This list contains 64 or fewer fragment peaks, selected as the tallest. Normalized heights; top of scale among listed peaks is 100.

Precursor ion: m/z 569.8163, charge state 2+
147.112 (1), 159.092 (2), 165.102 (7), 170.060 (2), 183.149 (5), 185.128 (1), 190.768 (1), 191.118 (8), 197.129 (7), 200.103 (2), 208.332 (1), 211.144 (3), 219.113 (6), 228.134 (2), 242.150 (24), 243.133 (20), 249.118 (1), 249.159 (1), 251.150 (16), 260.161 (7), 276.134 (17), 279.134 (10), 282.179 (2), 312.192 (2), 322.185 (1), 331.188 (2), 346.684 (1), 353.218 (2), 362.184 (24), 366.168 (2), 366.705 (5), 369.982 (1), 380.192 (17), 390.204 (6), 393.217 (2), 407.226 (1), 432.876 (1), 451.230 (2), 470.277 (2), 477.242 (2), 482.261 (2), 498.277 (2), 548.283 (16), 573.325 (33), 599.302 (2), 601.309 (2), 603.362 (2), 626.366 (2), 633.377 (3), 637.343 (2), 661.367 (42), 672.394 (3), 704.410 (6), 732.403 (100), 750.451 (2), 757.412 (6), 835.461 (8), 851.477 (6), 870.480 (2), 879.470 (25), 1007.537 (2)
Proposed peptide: HLEPALAFQL (0.99)
Mods: none | Chemical formula: C54H83N13O14 | Matched intensity: 74% | Neutral mass: 1137.618 Da | Order not shown by the fragments: H1-L2
Ions assigned: 185.128 -> internal AL, 191.118 -> internal AF-CO, 219.113 -> internal AF, 242.150 -> y2-H2O, 243.133 -> y2-NH3, 251.150 -> b2, 260.161 -> y2, 276.134 -> internal FQ, 282.179 -> internal PAL, 322.185 -> b6-H2O++, 331.188 -> b6++, 353.218 -> internal PALA, 362.184 -> b3-H2O, 366.705 -> b7++, 380.192 -> b3, 390.204 -> y3-NH3, 407.226 -> y3, 477.242 -> b4, 548.283 -> b5, 661.367 -> b6, 704.410 -> a7, 732.403 -> b7, 851.477 -> a8, 870.480 -> y8-H2O, 879.470 -> b8, 1007.537 -> b9

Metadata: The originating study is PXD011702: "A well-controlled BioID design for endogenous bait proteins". Species sampled: Homo sapiens. HCT116 cells, doxorubicin 1 µM and biotin 50 µM for 24 h, RIPA lysis, streptavidin bead enrichment of biotinylated proteins, on-bead trypsin digestion, label-free LC-MS/MS on Q Exactive (HCD). Sample details: strain: HCT116; material: cells; treatment: doxorubicin and biotin; dose: doxorubicin 1 µM; biotin 50 µM; time: 24 h; medium: McCoy's 5A with dialyzed FBS; extract: streptavidin enrichment of biotinylated proteins. Digestion protease: trypsin. For these measurements the instrument was Q Exactive. Multiply charged fragments may be listed at their singly charged m/z, since the data were charge-deconvoluted.